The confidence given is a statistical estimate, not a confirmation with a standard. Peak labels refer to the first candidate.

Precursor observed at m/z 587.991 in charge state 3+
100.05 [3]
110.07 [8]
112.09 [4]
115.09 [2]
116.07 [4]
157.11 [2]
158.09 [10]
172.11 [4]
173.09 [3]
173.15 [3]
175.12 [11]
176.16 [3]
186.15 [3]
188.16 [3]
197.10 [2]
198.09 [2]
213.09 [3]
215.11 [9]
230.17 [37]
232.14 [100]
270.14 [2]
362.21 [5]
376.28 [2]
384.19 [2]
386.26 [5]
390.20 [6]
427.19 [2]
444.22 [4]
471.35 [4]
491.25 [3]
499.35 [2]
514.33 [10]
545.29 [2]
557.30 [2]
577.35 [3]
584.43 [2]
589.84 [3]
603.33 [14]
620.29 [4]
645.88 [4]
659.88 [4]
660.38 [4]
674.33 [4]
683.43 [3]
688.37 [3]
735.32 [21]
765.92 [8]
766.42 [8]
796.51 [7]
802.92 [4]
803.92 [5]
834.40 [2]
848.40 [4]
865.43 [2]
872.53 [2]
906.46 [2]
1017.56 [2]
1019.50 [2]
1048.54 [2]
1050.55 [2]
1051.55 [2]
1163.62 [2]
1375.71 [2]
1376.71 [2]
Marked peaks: {"175.12": "y1 +R", "232.14": "y2 +G", "444.22": "y4 +PD", "557.30": "y5 +L", "514.33": "y7 2+ +IK[+229.1629]", "390.20": "b1 +[+229.1629]-C[+57.0215]", "491.25": "b2 +T", "620.29": "b3 +E", "735.32": "b4 +D", "848.40": "b5 +I", "603.33": "b6 2+ +K[+229.1629]", "659.88": "b7 2+ +L", "765.92": "b9 2+ +PD", "157.11": "y1-H2O", "158.09": "y1-NH3", "215.11": "y2-NH3", "427.19": "y4-NH3", "362.21": "a1", "213.09": "internal PD", "471.35": "internal IK[+229.1629]", "584.43": "internal IK[+229.1629]L", "683.43": "internal K[+229.1629]LPD", "112.09": "Imm-R-NH3", "230.17": "cleaved tag", "660.38": "b7 2+ isotope", "766.42": "b9 2+ isotope"}
Candidate: [+229.1629]-C[+57.0215]TEDIK[+229.1629]LPDGR 0.99
PTMs: a TMT 6/10/11-plex tag on the N-terminus, carbamidomethylation on C1 and a TMT 6/10/11-plex tag on K6
Chemical formula: C69[13C]8H130N18[15N]2O24S
Calculated monoisotopic mass: 1760.9497 Da
Share of listed intensity explained: 72%
Source protein: Cytochrome P450, family 4, subfamily f, polypeptide 39 (Cyp4f39, Q8BGU0)
Measured neutral mass: 1760.951 Da

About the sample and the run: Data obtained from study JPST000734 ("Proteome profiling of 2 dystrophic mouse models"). Sample origin: Mus musculus. The proteins were cleaved with trypsin. Instrument and fragmentation method: Q Exactive, HCD.